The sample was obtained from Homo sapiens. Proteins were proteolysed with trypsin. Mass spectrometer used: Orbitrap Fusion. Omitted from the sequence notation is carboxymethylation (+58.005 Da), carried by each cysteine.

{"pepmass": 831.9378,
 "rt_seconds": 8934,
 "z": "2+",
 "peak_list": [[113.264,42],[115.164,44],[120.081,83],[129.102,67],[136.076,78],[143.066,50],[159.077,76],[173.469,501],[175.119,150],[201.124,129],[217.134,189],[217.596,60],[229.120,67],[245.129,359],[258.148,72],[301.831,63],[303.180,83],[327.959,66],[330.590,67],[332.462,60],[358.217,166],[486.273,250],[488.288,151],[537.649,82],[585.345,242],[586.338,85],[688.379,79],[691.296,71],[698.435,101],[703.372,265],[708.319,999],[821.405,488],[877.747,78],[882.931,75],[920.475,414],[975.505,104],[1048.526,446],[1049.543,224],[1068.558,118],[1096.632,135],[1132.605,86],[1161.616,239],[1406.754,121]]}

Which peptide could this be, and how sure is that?
TGVPFLQVIPCFQR
ID confidence: near certain

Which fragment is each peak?
120.08 (imm. F) | 159.08 (b2) | 175.12 (y1) | 217.13 (int. PF-CO) | 245.13 (int. PF) | 258.15 (b3) | 303.18 (y2) | 358.22 (int. PFL) | 486.27 (int. PFLQ) | 488.29 (int. FLQV) | 585.35 (int. PFLQV) | 691.30 (y5-NH3) | 703.37 (y11++) | 708.32 (y5) | 821.41 (y6) | 920.48 (y7) | 1048.53 (y8) | 1161.62 (y9)

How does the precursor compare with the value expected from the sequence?
Error in ppm: +0.7 (calculated m/z 831.9373).

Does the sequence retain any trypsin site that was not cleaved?
No, none.